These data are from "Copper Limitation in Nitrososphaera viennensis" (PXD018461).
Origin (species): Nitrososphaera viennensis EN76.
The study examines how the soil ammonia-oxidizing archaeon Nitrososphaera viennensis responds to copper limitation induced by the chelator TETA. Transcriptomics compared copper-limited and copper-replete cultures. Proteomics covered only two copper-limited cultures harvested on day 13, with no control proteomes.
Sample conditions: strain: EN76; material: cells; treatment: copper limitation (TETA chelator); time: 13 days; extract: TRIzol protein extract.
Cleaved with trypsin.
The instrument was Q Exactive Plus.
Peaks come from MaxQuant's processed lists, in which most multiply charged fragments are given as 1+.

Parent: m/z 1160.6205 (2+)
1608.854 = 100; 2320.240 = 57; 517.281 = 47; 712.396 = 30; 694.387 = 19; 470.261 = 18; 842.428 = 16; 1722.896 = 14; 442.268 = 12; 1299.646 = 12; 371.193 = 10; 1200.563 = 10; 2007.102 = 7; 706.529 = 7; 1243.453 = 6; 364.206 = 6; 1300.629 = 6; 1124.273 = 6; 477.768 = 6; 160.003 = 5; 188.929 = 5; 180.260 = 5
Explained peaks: 517.281 is y4; 842.428 is y7; 1200.563 is y11; 1299.646 is y12; 1608.854 is y15; 1722.896 is y16; 2007.102 is y19; 371.193 is b4; 470.261 is b5; 712.396 is b7; 694.387 is b7-18; 442.268 is a5; 2320.240 is parent
Proposed peptide: ELAGVKNPVIVVSGDHSTPC(+57.02)IK
Probability correct: 90%
Modified residues: carbamidomethylation on C20 | Mass error: +0.3 ppm | Bonds covered: 9 of 21 | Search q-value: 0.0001 | Protein match: 2,3-bisphosphoglycerate-independent phosphoglycerate mutase (apgM, A0A060HI05) | Protein positions: 359-380 | Precursor neutral mass: 2319.226 Da